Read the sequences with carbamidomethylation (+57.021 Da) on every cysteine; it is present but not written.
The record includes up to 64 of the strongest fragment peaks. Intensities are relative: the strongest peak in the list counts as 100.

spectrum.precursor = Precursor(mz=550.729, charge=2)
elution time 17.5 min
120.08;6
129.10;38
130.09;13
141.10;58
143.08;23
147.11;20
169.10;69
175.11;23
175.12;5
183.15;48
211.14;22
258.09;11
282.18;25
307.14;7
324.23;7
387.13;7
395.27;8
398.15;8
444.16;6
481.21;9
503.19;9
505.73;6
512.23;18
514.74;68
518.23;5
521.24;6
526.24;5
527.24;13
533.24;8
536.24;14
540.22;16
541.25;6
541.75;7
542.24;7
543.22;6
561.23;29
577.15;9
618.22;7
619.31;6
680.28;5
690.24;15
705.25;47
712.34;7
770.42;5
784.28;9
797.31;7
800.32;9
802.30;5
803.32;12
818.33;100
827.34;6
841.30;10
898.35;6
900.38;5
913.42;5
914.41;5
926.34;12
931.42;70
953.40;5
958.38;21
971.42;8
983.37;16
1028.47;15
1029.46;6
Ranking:
1) AAMEHPCEGV - 99%
PTMs: only the fixed ones | Elemental formula: C44H69N13O16S2 | Calculated mass: 1099.4427 Da | Matched intensity: 18% | Backbone bonds with an ion: 6 of 9 | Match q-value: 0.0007 | Observed mass: 1099.443 Da
Fragment annotation:
m/z 175.11: y2
m/z 561.23: y5
m/z 827.34: y7
m/z 958.38: y8
m/z 143.08: b2
m/z 540.22: b5
m/z 797.31: b7
m/z 926.34: b8
m/z 983.37: b9
m/z 543.22: y5-18
m/z 680.28: y6-18
m/z 512.23: a5
m/z 898.35: a8

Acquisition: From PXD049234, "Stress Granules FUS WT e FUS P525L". Biological source: Homo sapiens. Experimental condition: material: stress granule immunoprecipitate; genotype: FUS P525L; treatment: anti-GFP pull-down (GFP-G3BP1); stress: sodium arsenite 0.5 mM. Cleaved with trypsin. Peptides were fragmented with HCD and the spectra were recorded on Orbitrap Exploris 480.